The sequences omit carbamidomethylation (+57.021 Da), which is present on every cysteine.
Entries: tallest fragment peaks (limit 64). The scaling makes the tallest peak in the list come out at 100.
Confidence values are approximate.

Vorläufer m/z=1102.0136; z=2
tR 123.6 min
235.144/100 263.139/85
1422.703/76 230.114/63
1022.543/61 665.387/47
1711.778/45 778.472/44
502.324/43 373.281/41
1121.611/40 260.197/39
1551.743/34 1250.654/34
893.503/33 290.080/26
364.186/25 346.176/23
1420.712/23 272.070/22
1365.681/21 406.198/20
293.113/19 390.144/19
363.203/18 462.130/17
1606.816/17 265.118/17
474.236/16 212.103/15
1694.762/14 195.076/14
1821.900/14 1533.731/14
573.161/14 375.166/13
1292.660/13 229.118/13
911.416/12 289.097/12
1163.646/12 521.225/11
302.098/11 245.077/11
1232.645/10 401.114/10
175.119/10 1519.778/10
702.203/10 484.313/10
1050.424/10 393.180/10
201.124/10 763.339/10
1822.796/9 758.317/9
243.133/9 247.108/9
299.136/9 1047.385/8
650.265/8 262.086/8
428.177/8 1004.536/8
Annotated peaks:
y2 +LK 260.197
y3 +L 373.281
y4 +E 502.324
y5 +Y 665.387
y6 +L 778.472
y7 +D 893.503
y8 +E 1022.543
y9 +V 1121.611
y10 +E 1250.654
y11 +D 1365.681
y12 +G 1422.703
y13 +E 1551.743
y14 +C 1711.778
b2 +VY 263.139
b3 +T 364.186
y4-H2O 484.313
y8-H2O 1004.536
y10-H2O 1232.645
y13-H2O 1533.731
y14-NH3 1694.762
y15-NH3 1822.796
y15-H2O^2 911.416
b3-H2O 346.176
b4-H2O 474.236
a2 235.144
internal EV-CO 201.124
internal TQ-H2O 212.103
internal EV 229.118
internal TQ 230.114
internal EL 243.133
internal DE 245.077
internal YT-H2O 247.108
internal CE-CO 262.086
internal YT 265.118
internal CE-H2O 272.070
internal QC 289.097
internal CE 290.080
internal YE 293.113
internal EGD 302.098
internal YTQ-H2O 375.166
internal TQC 390.144
internal YTQ 393.180
internal LYE 406.198
internal CEGD 462.130
internal EDLY 521.225
Call: VYTQCEGDEVEDLYELLK
Conf.: 99%
Modifications: only the fixed ones
Calculated mass: 2202.0038 Da
Error: +4.0 ppm
Explained intensity: 84%
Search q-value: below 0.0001
Species: Mus musculus
Neutral mass: 2202.013 Da
Order not fixed by the main ion series: V1-Y2, L17-K18

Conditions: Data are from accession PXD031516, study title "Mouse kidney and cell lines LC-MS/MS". The sample material stems from Mus musculus. Conditions of this sample: genotype: wild type. Cleaved with trypsin. Precursors were fragmented using HCD.